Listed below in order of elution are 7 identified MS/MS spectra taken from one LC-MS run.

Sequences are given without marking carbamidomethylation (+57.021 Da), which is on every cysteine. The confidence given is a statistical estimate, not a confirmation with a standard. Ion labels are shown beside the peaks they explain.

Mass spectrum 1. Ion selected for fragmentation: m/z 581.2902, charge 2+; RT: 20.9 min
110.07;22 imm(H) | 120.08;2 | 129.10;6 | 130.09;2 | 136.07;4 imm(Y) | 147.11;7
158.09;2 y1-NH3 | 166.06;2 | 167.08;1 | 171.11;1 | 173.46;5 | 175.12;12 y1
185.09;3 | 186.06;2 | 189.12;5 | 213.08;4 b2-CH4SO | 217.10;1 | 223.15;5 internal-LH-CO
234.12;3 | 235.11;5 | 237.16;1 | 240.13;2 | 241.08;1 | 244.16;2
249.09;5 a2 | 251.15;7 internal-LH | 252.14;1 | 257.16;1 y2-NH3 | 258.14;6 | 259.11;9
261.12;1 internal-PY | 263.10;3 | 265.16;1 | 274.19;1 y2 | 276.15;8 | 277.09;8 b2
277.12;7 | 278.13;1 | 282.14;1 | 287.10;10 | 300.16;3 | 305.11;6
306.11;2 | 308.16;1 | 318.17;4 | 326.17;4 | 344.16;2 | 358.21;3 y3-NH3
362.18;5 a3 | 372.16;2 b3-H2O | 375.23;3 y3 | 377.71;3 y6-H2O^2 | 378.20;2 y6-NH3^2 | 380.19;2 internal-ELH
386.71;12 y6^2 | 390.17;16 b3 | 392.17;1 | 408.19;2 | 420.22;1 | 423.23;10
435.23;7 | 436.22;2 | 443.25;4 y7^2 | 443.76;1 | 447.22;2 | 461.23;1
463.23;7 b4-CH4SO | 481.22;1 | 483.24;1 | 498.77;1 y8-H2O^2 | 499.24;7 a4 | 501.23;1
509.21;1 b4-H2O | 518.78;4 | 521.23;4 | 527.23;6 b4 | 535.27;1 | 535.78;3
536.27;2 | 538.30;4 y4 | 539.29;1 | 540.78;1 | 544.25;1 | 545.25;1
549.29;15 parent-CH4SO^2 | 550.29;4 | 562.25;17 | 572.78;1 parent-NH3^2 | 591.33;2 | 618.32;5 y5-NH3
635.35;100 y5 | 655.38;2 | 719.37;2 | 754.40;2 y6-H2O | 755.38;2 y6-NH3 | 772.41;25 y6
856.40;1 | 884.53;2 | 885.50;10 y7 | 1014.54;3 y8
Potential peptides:
#1 M[Oxidation]ELHPYTVR 0.99
Theoretical neutral mass: 1160.5648 Da
Intensity explained: 60%
Cleavages seen: 8 of 8

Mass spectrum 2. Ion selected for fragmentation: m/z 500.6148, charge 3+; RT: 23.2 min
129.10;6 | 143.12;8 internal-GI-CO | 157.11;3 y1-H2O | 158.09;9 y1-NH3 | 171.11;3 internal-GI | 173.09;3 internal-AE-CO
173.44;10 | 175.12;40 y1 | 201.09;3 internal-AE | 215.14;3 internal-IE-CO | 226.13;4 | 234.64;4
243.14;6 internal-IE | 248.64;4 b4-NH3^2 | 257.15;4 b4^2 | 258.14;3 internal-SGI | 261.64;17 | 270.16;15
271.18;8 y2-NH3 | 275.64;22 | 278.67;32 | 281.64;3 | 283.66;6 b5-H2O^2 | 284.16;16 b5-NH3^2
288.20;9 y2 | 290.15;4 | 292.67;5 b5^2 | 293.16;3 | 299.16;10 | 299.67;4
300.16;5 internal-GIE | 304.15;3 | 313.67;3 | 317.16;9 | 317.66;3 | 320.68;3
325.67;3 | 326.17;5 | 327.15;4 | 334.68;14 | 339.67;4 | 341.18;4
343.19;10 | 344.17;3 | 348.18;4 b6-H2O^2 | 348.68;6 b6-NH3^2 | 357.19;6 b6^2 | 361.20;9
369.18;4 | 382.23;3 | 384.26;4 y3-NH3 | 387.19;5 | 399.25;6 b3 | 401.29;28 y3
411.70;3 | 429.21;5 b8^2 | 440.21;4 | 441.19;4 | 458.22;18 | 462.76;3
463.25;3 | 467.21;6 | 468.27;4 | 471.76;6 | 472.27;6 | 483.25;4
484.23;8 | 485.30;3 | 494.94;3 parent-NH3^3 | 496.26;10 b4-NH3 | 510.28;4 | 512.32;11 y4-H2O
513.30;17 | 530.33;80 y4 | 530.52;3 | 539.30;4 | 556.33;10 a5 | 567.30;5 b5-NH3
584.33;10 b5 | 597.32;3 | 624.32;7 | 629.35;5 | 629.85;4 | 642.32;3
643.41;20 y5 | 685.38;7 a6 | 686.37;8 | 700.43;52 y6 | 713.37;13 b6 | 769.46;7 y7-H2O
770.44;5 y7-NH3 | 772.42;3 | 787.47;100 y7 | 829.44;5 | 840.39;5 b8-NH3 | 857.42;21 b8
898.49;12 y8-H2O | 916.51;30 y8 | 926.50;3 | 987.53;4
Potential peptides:
#1 RKNNAESGIELLR 0.99
Theoretical neutral mass: 1498.8216 Da
Intensity explained: 62%
Cleavages seen: 10 of 12

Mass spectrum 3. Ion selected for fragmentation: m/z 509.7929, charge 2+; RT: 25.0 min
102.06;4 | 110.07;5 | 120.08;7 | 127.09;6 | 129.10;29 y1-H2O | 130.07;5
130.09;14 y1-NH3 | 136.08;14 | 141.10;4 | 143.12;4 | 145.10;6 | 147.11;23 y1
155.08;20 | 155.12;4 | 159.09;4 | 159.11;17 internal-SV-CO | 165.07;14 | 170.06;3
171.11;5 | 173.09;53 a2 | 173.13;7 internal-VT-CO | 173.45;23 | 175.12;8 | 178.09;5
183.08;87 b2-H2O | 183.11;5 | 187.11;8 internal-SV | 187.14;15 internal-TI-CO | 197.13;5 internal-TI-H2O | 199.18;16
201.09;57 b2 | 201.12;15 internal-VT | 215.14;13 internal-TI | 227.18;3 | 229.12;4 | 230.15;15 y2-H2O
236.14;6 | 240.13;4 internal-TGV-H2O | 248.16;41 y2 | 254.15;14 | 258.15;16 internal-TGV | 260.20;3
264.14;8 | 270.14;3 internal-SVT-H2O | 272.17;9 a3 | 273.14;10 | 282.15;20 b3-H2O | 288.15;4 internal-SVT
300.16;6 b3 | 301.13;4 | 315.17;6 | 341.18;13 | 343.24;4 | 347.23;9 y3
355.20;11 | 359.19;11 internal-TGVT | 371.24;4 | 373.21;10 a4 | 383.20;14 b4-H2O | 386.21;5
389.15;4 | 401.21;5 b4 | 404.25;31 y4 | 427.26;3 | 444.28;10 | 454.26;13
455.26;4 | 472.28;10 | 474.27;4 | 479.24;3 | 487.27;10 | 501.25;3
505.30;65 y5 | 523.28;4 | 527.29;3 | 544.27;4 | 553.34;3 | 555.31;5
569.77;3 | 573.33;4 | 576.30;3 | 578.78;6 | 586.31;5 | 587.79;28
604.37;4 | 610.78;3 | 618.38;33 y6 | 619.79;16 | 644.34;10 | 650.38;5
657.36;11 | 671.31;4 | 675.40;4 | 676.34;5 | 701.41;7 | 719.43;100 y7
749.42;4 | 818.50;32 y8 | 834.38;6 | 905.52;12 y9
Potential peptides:
#1 [Acetyl]-ASVTITGVTK 0.99
Theoretical neutral mass: 1017.5706 Da
Intensity explained: 63%
Cleavages seen: 9 of 9

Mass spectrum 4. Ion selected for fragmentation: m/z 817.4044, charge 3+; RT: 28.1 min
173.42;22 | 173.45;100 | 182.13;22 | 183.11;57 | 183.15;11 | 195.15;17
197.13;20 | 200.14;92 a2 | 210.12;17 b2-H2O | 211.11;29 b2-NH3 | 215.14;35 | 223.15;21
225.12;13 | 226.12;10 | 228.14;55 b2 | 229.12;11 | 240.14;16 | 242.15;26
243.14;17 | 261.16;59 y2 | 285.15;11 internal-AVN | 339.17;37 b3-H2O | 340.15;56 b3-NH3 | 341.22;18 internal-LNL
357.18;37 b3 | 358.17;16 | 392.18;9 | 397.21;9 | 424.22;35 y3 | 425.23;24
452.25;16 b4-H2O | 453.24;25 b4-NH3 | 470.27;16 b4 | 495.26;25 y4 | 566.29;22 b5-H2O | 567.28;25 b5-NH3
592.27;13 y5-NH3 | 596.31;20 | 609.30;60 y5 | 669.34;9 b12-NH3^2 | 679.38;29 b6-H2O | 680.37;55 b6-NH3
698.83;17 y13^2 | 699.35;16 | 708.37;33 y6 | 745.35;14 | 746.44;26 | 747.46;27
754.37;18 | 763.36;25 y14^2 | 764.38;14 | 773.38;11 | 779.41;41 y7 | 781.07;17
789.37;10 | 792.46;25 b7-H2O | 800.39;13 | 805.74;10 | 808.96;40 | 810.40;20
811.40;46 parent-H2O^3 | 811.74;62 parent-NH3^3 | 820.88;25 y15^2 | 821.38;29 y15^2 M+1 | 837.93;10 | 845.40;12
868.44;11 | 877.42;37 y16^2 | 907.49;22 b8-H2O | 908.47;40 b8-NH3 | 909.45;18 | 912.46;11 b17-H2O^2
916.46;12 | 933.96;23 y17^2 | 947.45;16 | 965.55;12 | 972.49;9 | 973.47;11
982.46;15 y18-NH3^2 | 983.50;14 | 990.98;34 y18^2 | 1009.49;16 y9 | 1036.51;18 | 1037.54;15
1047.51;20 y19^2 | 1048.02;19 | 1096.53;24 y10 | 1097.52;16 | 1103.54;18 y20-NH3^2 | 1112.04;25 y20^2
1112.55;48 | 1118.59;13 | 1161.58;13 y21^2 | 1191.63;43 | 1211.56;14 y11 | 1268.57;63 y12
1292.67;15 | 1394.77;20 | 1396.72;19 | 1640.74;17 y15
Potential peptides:
#1 QVELNLLDEKGDSTEAVNAYNK 0.99
Theoretical neutral mass: 2449.1973 Da
Intensity explained: 57%
Cleavages seen: 19 of 21

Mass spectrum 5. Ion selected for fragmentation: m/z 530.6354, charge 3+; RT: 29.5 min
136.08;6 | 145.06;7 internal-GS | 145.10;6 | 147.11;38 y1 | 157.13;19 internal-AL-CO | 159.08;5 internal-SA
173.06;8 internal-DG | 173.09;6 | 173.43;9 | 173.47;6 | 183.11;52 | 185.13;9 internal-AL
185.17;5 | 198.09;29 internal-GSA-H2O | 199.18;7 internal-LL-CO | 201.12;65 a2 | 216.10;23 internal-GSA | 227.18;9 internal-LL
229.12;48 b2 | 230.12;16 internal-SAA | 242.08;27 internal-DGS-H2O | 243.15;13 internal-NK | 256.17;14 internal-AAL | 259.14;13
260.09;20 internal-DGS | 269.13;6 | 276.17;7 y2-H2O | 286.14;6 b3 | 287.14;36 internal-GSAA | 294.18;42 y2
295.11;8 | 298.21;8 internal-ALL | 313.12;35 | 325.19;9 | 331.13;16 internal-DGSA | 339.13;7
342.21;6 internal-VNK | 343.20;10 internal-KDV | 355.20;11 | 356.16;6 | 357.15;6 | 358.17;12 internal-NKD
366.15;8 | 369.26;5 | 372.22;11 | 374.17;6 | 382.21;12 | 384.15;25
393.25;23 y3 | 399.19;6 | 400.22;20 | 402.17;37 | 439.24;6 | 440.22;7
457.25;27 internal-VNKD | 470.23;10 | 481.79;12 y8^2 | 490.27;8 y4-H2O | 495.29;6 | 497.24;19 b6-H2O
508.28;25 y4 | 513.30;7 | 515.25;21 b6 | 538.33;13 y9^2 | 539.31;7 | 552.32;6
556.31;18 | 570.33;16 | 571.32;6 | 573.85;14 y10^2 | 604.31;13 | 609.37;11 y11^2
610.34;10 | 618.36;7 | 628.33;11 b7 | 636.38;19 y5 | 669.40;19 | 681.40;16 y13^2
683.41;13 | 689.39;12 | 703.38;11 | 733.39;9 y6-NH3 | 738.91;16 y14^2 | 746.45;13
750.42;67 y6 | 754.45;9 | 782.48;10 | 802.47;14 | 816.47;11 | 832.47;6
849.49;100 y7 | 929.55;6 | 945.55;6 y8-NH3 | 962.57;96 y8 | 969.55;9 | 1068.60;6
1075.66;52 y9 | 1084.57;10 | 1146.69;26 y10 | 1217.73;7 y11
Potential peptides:
#1 LDGSAALLVNKDVFK 0.99
Theoretical neutral mass: 1588.8825 Da
Intensity explained: 65%
Cleavages seen: 14 of 14

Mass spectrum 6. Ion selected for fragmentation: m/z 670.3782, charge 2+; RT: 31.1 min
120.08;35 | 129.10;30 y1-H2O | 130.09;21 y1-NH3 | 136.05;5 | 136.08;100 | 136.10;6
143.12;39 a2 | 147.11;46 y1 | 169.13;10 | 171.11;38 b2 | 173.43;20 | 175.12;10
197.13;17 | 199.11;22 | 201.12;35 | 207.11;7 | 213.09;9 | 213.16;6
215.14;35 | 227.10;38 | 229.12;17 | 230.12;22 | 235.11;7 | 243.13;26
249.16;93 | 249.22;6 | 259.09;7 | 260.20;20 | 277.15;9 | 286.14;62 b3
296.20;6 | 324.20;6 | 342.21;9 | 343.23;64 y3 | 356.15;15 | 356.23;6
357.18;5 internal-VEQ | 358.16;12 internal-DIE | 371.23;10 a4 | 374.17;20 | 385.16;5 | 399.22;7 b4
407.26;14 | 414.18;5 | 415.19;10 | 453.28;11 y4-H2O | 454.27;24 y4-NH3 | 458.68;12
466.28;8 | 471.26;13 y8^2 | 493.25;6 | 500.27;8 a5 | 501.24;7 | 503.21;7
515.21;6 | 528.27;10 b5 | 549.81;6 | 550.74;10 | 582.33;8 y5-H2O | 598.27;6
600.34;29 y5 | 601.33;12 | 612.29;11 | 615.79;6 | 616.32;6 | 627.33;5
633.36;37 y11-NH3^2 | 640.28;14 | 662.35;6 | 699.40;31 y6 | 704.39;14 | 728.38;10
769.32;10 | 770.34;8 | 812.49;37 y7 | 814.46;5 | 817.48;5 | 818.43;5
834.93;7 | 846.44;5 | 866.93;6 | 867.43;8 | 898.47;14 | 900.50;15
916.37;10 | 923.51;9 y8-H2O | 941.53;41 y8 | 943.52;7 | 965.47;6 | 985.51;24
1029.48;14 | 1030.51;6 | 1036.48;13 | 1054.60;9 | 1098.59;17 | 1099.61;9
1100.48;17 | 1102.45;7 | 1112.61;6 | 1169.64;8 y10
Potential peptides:
#1 GLDIELVEQPVK 0.99
Theoretical neutral mass: 1338.7395 Da
Intensity explained: 37%
Cleavages seen: 8 of 11

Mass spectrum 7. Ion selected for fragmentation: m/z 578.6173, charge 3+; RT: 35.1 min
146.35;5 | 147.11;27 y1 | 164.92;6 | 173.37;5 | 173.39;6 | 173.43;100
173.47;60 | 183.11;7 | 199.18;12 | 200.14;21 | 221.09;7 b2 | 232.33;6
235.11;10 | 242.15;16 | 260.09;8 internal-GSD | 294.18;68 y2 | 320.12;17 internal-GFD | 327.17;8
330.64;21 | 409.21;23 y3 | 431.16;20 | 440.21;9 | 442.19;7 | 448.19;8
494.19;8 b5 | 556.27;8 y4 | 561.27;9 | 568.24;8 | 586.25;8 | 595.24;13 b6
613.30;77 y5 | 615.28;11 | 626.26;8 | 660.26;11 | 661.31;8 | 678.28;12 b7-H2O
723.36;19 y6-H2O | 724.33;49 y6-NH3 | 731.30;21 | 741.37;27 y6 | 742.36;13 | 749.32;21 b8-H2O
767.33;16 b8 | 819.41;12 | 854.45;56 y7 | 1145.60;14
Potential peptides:
#1 YGSDATTAILQGFDFK 0.99
Theoretical neutral mass: 1732.8308 Da
Intensity explained: 50%
Cleavages seen: 11 of 15

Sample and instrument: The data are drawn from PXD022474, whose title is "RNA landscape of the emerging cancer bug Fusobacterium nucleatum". The specimen is from Fusobacterium nucleatum subsp. nucleatum ATCC 23726. Cleavage enzyme: trypsin. Precursors were fragmented using HCD; instrument: Orbitrap Fusion.